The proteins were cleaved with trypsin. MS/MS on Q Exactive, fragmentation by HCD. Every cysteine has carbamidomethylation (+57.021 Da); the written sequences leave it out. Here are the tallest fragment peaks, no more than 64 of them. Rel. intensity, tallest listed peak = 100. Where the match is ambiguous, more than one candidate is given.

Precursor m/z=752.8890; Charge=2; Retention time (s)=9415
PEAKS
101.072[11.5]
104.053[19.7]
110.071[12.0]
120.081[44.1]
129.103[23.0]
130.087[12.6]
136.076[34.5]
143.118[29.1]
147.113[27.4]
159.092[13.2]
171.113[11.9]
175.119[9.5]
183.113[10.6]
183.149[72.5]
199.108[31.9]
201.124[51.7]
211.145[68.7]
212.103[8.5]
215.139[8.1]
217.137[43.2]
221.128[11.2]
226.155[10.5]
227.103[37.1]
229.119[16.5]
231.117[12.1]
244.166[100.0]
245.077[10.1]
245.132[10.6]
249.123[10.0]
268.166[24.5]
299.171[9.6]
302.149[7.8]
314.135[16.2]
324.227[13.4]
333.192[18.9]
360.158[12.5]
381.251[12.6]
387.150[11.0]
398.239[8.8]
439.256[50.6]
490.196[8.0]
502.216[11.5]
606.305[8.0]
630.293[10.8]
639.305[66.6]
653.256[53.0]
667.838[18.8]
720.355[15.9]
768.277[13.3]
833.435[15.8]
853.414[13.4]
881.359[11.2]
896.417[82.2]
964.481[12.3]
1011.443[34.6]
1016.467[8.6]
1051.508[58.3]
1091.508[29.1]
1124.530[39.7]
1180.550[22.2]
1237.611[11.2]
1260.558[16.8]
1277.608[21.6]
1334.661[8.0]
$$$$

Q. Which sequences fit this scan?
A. GLPLLDPNYYDPK
Est. probability: 0.99

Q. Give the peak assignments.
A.
m/z 147.113: y1
m/z 244.166: y2
m/z 896.417: y7
m/z 1011.443: y8
m/z 1124.530: y9
m/z 1237.611: y10
m/z 1334.661: y11
m/z 667.838: y11^2+
m/z 171.113: b2
m/z 268.166: b3
m/z 381.251: b4
m/z 129.103: y1-18
m/z 130.087: y1-17
m/z 226.155: y2-18
m/z 143.118: a2
m/z 324.227: internal LPL
m/z 439.256: internal PLLD
m/z 490.196: internal DPNY
m/z 653.256: internal PNYYD
m/z 136.076: Imm-Y
Looks chimeric with: EVPESMLNCIWK/2 at m/z 753.36, with b2 229.119, y2 333.192, y4 606.305, y5 720.355, y6 833.435, y7 964.481, y8 1051.508, y9 1180.550, y10 1277.608